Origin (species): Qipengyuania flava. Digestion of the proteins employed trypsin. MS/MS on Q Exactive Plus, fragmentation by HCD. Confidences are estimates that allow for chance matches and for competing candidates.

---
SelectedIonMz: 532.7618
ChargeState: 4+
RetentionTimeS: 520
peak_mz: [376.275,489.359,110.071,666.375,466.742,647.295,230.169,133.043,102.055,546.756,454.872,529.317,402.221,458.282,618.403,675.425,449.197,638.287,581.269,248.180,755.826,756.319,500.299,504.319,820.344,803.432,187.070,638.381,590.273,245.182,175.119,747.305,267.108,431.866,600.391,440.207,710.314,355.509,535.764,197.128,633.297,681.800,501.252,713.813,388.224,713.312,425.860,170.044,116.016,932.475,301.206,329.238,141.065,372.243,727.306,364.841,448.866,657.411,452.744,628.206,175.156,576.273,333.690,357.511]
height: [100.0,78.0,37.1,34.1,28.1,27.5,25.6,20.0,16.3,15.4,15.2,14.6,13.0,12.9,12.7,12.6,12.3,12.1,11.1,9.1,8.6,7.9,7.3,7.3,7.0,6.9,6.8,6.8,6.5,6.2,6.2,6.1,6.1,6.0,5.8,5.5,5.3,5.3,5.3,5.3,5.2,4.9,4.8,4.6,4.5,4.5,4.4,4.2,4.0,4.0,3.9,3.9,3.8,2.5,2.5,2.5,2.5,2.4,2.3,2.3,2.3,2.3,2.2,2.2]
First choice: [TMT6plex]-VEAHHEC[Carbamidomethyl]SNC[Carbamidomethyl]GELK[TMT6plex]
Assignment confidence: high
Lower-ranked matches: none
Molecular formula: C82[13C]8H144N24[15N]2O29S2
Calculated monoisotopic mass: 2127.0243 Da
Precursor mass error: -2.9 ppm
Bonds covered: 13 of 13
Source protein: Large ribosomal subunit protein bL32 (rpmF, A0A222ETR3)
Organism: Qipengyuania flava
Residues whose order the peaks leave open: none
Matched peaks: E immonium = 102.055, H immonium = 110.071, C(cam) immonium = 133.043, internal GE = 187.070, intact tag = 230.169, y2++ = 245.182, internal HE = 267.108, b1 = 329.238, b4++ = 333.690, b7+++ = 364.841, y1 = 376.275, b5++ = 402.221, b9+++ = 431.866, b2 = 458.282, b6++ = 466.742, y2 = 489.359, b3 = 529.317, b7++ = 546.756, b8-H2O++ = 581.269, b8++ = 590.273, y3-H2O = 600.391, y3 = 618.403, b9-H2O++ = 638.287, a4 = 638.381, b9++ = 647.295, y4-H2O = 657.411, b4 = 666.375, y4 = 675.425, b10++ = 727.306, b11-NH3++ = 747.305, b11++ = 755.826, b5 = 803.432, b12++ = 820.344, b6 = 932.475